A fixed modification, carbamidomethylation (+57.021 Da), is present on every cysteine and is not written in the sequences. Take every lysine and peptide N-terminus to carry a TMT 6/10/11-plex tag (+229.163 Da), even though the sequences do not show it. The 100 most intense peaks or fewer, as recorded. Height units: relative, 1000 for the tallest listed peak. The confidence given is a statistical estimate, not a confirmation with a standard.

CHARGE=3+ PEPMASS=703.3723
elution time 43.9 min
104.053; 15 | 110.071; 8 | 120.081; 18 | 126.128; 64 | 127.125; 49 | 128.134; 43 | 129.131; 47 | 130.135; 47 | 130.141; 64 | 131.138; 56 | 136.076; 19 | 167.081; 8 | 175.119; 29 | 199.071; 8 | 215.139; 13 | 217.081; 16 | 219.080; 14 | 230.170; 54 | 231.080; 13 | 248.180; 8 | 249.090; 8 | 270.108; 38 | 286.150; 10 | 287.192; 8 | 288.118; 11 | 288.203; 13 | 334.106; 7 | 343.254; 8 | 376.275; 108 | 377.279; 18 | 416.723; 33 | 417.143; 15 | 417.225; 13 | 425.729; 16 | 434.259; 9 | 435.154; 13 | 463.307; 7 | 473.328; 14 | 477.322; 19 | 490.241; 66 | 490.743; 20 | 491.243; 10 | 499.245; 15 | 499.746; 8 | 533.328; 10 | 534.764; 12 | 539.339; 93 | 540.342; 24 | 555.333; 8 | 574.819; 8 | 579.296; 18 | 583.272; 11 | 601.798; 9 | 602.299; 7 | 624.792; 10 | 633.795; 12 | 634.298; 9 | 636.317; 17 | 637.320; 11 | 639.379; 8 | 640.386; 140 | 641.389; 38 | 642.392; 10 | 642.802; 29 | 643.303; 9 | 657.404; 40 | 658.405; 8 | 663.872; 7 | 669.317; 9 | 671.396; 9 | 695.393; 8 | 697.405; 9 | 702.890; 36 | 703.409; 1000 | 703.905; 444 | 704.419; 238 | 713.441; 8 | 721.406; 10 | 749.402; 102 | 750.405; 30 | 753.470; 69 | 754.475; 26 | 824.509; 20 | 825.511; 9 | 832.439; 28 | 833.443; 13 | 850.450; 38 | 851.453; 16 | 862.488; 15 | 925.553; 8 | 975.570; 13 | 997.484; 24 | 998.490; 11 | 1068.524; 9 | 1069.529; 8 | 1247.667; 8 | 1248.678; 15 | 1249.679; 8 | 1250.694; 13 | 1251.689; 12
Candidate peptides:
1. YADGLTM[Oxidation]ADTAITYK [0.99]
Mods: oxidation on M7 | Elemental formula: C88[13C]8H152N18[15N]2O30S | Calculated mass: 2107.0913 Da | Precursor error: +1.8 ppm | Intensity explained: 38% | Bonds covered: 12 of 14 | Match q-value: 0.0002 | From protein: Glutamine synthetase (DQK91_03950, A0A6P1ZJN8) | Position in protein: 202-216 | Protein's organism: Oceanidesulfovibrio marinus | Measured neutral mass: 2107.095 Da | Residues the ladder does not order: Y1-D3
Fragment assignments: 640.386 is y_3+ | 376.275 is y_1+ | 749.402 is b_5+ | 539.339 is y_2+ | 753.470 is y_4+ | 130.141 is reporter ion | 126.128 is reporter ion | 131.138 is reporter ion | 230.170 is cleaved tag | 127.125 is reporter ion | 129.131 is reporter ion | 130.135 is reporter ion | 128.134 is reporter ion | 850.450 is b_6+ | 270.108 is internal ADT-H2O | 641.389 is y_3+ isotope | 750.405 is b_5+ isotope | 832.439 is b_6-H2O+ | 754.475 is y_4+ isotope | 540.342 is y_2+ isotope | 997.484 is b_7+ | 824.509 is y_5+ | 136.076 is immonium Y | 579.296 is b_3+ | 377.279 is y_1+ isotope | 636.317 is b_4+ | 217.081 is internal DT | 851.453 is b_6+ isotope | 104.053 is immonium M | 219.080 is internal M[Oxidation]A | 231.080 is internal TM[Oxidation]-H2O | 833.443 is b_6-H2O+ isotope | 435.154 is internal TM[Oxidation]AD | 215.139 is internal LT | 637.320 is b_4+ isotope | 288.118 is internal ADT | 998.490 is b_7+ isotope | 721.406 is a_5+ | 642.392 is y_3+ 2nd isotope | 1068.524 is b_8+ | 825.511 is y_5+ isotope | 199.071 is internal DT-H2O | 925.553 is y_6+ | 249.090 is internal TM[Oxidation] | 1069.529 is b_8+ isotope | 334.106 is internal M[Oxidation]AD
Likely interfering peptide: GFVTDILQQR (2+), giving 175.119 is y_1+ | 434.259 is b_2+ | 533.328 is b_3+ | 657.404 is y_5+ | 862.488 is b_6+ | 975.570 is b_7+

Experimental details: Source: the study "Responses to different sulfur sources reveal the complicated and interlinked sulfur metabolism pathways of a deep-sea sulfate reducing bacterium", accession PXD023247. The biological material was derived from Oceanidesulfovibrio marinus. Conditions of this sample: run type: fraction series; strain: CS1; material: cells. Digestion of the proteins employed trypsin. Precursors were fragmented using HCD; instrument: Q Exactive Plus.